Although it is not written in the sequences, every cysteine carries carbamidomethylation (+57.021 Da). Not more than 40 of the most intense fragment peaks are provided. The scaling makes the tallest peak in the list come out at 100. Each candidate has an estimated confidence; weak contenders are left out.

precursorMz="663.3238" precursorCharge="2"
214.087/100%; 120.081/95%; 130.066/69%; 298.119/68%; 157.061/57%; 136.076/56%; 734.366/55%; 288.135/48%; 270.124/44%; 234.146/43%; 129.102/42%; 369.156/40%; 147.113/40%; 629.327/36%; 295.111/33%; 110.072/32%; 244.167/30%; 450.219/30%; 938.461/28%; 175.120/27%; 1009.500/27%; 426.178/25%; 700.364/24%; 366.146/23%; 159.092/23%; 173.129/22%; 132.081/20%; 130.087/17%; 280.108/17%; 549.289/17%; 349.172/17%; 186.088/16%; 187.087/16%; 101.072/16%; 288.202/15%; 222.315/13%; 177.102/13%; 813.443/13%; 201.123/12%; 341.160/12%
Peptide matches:
1) FM(+15.99)AFLAPQEGAK [highly likely, 90%]
Mass error: -11.7 ppm | Bonds covered: 6 of 11 | Source protein: Uncharacterized protein (SMACR_00867, A0A8S9A678) | Position in protein: 403-414
Ions assigned:
214.087/100% ?; 120.081/95% Imm-F; 130.066/69% ?; 298.119/68% ?; 157.061/57% ?; 136.076/56% ?; 734.366/55% ?; 288.135/48% ?; 270.124/44% ?; 234.146/43% ?; 129.102/42% y_1-H2O; 369.156/40% ?; 147.113/40% y_1; 629.327/36% y_6; 295.111/33% b_2; 110.072/32% ?; 244.167/30% ?; 450.219/30% ?; 938.461/28% ?; 175.120/27% ?; 1009.500/27% ?; 426.178/25% ?; 700.364/24% y_7; 366.146/23% b_3; 159.092/23% ?; 173.129/22% ?; 132.081/20% ?; 130.087/17% y_1-NH3; 280.108/17% ?; 549.289/17% ?; 349.172/17% ?; 186.088/16% ?; 187.087/16% ?; 101.072/16% Imm-Q; 288.202/15% ?; 222.315/13% ?; 177.102/13% ?; 813.443/13% y_8; 201.123/12% y_2-NH3; 341.160/12% ?

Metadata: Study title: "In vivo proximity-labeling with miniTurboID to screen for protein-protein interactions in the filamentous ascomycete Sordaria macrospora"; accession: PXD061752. Taxonomy: Sordaria macrospora. Mycelium grown 3 days in BMM, biotin pulse; lysis, Strep-Tactin affinity capture of biotinylated proteins, SDS-PAGE, in-gel trypsin digestion, C18 StageTips; nanoLC C18 on Q Exactive HF, data-dependent top10 HCD; MaxQuant LFQ. Conditions of this sample: material: mycelium, biotin affinity-enriched proteins; medium: Biomalt maize medium. Digestion protease: trypsin. Spectrometer: Q Exactive HF. Note that fragments of known charge are reported as if singly charged.